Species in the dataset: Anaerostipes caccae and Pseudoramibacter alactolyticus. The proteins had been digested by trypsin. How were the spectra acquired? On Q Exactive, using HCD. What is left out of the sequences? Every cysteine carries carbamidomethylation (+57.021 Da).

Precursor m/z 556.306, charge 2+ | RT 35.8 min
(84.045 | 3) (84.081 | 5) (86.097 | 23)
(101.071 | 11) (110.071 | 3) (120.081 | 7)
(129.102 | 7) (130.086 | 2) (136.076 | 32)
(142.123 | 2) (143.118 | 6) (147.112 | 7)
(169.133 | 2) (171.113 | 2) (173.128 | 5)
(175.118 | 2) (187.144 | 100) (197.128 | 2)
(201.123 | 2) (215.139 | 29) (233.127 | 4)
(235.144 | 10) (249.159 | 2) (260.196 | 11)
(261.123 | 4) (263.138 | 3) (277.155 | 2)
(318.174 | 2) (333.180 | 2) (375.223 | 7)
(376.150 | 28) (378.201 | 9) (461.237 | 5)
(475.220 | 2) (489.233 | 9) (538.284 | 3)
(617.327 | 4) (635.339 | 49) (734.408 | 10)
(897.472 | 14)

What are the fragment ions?
147.112 y_1, 260.196 y_2, 375.223 y_3, 538.284 y_4, 635.339 y_5, 318.174 y_5^2, 734.408 y_6, 897.472 y_7, 215.139 b_2, 378.201 b_3, 129.102 y_1-18, 130.086 y_1-17, 617.327 y_5-18, 197.128 b_2-18, 187.144 a_2, 233.127 internal PY-28, 235.144 internal YV-28, 249.159 internal LY-28, 261.123 internal PY, 263.138 internal YV, 277.155 internal LY, 376.150 internal PYD, 475.220 internal VPYD, 489.233 internal PYDL, 84.081 Imm-K-17, 86.097 Imm-L/I, 136.076 Imm-Y

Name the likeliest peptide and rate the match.
TLYVPYDLK
Confidence in the match: high

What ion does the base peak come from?
m/z 187.144: a_2, the first 2 residues (TL), charge 1+, minus CO.

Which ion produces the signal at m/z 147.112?
The ion observed at m/z 147.112 is y_1. It represents the last residue (K), charge 1+.

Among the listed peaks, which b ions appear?
b2 and b3.